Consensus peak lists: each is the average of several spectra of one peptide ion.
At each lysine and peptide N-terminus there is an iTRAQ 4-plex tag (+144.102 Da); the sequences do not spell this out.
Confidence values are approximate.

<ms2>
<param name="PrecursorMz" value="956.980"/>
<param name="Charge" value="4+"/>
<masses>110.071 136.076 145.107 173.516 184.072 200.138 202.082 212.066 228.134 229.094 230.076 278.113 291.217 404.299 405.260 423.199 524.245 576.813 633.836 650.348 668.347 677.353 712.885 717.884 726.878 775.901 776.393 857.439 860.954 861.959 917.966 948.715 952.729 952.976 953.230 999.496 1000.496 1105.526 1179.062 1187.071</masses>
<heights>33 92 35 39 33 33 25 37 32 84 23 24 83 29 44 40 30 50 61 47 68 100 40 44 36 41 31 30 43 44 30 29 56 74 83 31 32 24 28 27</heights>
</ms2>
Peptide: YTDKLNENSVFNNYNGIGNKDNLDNMNK, probability 0.90
Calculated monoisotopic mass: 3823.8923 Da | Explained intensity: 79% | Cleavages seen: 13 of 27
Fragment assignments: {"291.22": "y1", "405.26": "y2", "650.35": "y4", "775.90": "y11++", "860.95": "y13++", "917.97": "y14++", "999.50": "y15++", "1187.07": "y18++", "524.25": "b3", "576.81": "b7++", "633.84": "b8++", "677.35": "b9++", "726.88": "b10++", "857.44": "b12++", "668.35": "b9-H2O++", "717.88": "b10-H2O++", "952.73": "parent-NH3++++", "184.07": "internal NS-H2O", "200.14": "internal LN-CO", "202.08": "internal NS", "228.13": "internal LN", "229.09": "internal NN", "230.08": "internal DN", "278.11": "internal NY", "136.08": "Y immonium", "145.11": "tag ion", "776.39": "y11++ isotope", "952.98": "parent-NH3++++ isotope", "953.23": "parent-NH3++++ 2nd isotope"}

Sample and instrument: The origin of the sample is Plasmodium falciparum. Fragmentation was carried out by HCD.